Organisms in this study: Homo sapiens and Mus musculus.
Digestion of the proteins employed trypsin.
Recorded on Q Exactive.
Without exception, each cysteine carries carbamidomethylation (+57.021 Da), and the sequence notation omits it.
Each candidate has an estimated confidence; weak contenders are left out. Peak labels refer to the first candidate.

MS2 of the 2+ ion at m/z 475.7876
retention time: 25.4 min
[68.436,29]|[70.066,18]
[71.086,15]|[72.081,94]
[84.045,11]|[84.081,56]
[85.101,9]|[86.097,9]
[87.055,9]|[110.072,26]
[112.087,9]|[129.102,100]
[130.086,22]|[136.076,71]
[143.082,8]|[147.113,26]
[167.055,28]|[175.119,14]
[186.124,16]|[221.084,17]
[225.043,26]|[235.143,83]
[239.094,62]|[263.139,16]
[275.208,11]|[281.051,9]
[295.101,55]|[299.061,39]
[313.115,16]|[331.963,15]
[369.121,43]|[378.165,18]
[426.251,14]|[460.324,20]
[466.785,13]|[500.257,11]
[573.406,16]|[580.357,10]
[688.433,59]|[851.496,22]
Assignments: 129.102 (y1-H2O); 72.081 (imm V); 235.143 (a2); 136.076 (imm Y); 688.433 (y6); 84.081 (imm K-NH3); 147.113 (y1); 851.496 (y7); 130.086 (y1-NH3); 460.324 (y4); 378.165 (b3); 573.406 (y5); 263.139 (b2); 186.124 (int. GK); 426.251 (y7++); 466.785 (p-H2O++); 275.208 (y2); 86.097 (imm L/I)
Call: VYDLGKKK
How sure: 99%
Elemental formula: C44H75N11O12 | Share of listed intensity explained: 58% | Bonds covered: 6 of 7